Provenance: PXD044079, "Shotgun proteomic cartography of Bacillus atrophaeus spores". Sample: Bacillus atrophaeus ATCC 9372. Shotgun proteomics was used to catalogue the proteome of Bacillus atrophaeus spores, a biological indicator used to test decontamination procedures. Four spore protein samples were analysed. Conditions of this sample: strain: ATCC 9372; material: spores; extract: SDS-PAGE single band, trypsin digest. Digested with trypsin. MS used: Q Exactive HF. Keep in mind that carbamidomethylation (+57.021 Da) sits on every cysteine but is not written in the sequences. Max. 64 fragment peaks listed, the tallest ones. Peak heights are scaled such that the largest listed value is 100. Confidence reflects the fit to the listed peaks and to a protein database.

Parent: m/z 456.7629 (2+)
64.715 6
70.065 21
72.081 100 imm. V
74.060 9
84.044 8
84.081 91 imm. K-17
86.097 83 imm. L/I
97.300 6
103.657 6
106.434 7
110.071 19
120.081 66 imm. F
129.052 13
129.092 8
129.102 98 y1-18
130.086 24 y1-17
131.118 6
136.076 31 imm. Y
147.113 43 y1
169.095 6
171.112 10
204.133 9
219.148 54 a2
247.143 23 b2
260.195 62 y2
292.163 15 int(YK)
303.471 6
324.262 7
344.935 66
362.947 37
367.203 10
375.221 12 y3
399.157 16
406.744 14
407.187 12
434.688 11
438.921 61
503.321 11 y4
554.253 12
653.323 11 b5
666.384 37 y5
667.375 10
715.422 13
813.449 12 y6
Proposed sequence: VFYKDLK, 99%
Mods: none
Chemical formula: C45H69N9O11
Precursor mass error: -0.4 ppm
Share of listed intensity explained: 65%
Bond coverage: 6 of 6
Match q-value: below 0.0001
From protein: Endolytic murein transglycosylase (mltG, A0ABM5LZ57)
Residues: 290-296
Organism: Bacillus atrophaeus